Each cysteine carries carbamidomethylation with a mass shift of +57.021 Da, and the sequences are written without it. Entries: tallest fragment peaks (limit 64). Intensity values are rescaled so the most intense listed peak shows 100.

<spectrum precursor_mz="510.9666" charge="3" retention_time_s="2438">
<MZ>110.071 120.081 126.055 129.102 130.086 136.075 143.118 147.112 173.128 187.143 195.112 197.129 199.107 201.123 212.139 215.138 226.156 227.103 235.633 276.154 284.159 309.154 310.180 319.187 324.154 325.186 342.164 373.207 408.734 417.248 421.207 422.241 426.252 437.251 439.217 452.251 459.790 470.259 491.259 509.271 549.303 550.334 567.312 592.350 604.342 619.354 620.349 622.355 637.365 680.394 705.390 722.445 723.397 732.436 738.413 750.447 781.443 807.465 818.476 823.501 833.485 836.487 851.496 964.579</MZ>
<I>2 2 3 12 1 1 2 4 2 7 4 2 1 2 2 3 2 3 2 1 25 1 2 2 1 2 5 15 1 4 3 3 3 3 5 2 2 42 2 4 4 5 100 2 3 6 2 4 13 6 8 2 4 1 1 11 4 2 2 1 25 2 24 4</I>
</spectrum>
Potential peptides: {"KPPNLSITIPPPEK": 0.99}
PTMs: none; Elemental formula: C71H119N17O20; Calculated mass: 1529.8817 Da; Precursor mass error: -2.5 ppm; Order not fixed by the main ion series: K1-P2, P3-N4
Peak identities:
567.312  y_5
470.259  y_4
284.159  y_5++
833.485  b_8-H2O
851.496  b_8
373.207  y_3
637.365  b_6
129.102  y_1-H2O
750.447  b_7
187.143  internal IT-CO
619.354  b_6-H2O
680.394  y_6
550.334  b_5
509.271  internal PPNLS
781.443  y_7
417.248  b_8-H2O++
195.112  internal PP
549.303  y_5-H2O
964.579  b_9
622.355  internal PPNLSI
147.112  y_1
422.241  internal PPNL
426.252  b_8++
421.207  internal PPPE
215.138  internal IT
227.103  internal PE
437.251  b_4
310.180  b_6-H2O++
452.251  y_4-H2O
319.187  b_6++
235.633  y_4++
197.129  internal IT-H2O
226.156  b_2
201.123  internal LS
325.186  internal PNL
173.128  internal LS-CO
309.154  internal PPN
130.086  y_1-NH3
732.436  b_7-H2O
324.154  internal PPE
199.107  internal PE-CO
276.154  y_2
823.501  a_8

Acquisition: The sample: run type: standard. Fragmentation = HCD. Origin: chemical peptide synthesis.